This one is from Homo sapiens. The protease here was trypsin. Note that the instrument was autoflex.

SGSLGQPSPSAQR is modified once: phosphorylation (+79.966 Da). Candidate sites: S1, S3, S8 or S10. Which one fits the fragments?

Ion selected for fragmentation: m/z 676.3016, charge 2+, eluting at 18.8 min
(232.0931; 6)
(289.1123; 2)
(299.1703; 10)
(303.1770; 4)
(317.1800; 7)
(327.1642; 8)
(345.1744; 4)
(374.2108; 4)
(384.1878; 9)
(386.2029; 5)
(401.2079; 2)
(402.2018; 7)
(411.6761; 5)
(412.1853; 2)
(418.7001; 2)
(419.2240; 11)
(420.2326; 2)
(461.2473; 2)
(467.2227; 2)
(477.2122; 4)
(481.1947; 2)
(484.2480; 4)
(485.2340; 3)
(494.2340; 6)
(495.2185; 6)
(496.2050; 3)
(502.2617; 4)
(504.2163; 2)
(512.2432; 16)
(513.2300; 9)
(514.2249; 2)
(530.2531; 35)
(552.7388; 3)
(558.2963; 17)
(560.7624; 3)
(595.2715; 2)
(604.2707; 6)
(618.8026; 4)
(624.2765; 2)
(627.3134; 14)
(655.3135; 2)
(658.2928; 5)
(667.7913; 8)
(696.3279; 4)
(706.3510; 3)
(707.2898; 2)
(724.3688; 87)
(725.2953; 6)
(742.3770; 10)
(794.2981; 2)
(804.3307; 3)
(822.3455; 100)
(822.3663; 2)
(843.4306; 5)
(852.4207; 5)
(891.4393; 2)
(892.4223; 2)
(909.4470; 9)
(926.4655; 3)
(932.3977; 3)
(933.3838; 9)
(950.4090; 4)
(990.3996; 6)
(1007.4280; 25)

Localization to S8 is in line with y4+ at 461.2473, y5+ at 558.2963 and b8+ at 794.2981; localization to S10 is not. A fit to b6+ at 530.2531, y7+ at 822.3455 and y9+ at 1007.4280 is obtained with S8 and not with S3. What is seen for b6+ at 530.2531, y7+ at 822.3455 and y9+ at 1007.4280 fits S8 and does not fit S1. The modification is placed on S8, which gives SGSLGQPS(+79.97)PSAQR.

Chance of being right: 99%
Matched peaks: y2+ (303.18) | y3+ (374.21) | y4+ (461.25) | y5+ (558.30) | y6+ (725.30) | y7+ (822.35) | y7++ (411.68) | y8+ (950.41) | y9+ (1007.43) | y9++ (504.22) | y10++ (560.76) | y11++ (604.27) | b3+ (232.09) | b4+ (345.17) | b5+ (402.20) | b6+ (530.25) | b7+ (627.31) | b8+ (794.30) | y6-H2O+ (707.29) | y7-H3PO4+ (724.37) | y7-H2O+ (804.33) | y8-H3PO4+ (852.42) | y8-H2O+ (932.40) | y8-NH3+ (933.38) | y9-H3PO4+ (909.45) | y9-NH3+ (990.40) | y9-H2O++ (495.22) | y11-H2O++ (595.27) | y12-NH3++ (624.28) | b4-H2O+ (327.16) | b5-H2O+ (384.19) | b6-H2O+ (512.24) | b6-NH3+ (513.23) | b8-H3PO4+ (696.33) | a4+ (317.18) | a6+ (502.26) | parent-NH3++ (667.79) | internal-LGQ (299.17) | internal-SLGQ (386.20)